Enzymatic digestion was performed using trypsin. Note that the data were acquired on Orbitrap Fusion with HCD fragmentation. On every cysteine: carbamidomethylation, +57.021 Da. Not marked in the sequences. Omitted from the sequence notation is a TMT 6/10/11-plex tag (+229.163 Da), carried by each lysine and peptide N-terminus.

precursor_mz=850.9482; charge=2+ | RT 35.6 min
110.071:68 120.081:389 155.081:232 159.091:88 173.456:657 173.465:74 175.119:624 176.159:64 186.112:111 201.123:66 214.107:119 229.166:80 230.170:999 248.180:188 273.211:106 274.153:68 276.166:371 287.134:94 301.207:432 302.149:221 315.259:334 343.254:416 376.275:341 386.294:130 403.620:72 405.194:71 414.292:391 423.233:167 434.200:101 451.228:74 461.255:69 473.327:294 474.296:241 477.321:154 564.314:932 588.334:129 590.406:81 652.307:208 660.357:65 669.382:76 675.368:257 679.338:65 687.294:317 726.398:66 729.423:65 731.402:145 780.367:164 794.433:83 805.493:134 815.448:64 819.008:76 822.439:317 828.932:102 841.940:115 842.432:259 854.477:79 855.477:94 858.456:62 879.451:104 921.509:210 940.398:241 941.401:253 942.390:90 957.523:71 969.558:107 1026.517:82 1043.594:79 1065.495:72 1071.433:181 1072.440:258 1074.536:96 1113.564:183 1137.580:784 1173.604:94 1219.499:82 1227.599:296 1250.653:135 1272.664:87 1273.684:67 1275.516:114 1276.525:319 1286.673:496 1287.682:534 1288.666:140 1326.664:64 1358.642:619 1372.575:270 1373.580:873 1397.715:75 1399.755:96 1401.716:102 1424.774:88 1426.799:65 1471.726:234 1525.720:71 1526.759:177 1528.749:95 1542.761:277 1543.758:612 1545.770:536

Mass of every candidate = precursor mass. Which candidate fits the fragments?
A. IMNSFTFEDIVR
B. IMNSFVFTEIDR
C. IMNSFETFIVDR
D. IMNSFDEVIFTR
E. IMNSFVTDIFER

Answer: E
The number of matched b and y ions is 12 for A, 13 for B, 12 for C, 14 for D and 19 for E.

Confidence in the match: 99%
Fragment annotation: y1 (175.119) | y3 (451.228) | y4 (564.314) | y5 (679.338) | y7 (879.451) | y8 (1026.517) | y9 (1113.564) | y10 (1227.599) | y11 (1358.642) | b1 (343.254) | b2 (474.296) | b3 (588.334) | b4 (675.368) | b5 (822.439) | b6 (921.509) | b8 (1137.580) | b9 (1250.653) | b10 (1397.715) | b11 (1526.759) | y2-NH3 (287.134) | y3-NH3 (434.200) | a1 (315.259) | precursor-H2O^2+ (841.940) | precursor-NH3^2+ (842.432) | Imm-F (120.081) | cleaved tag (230.170)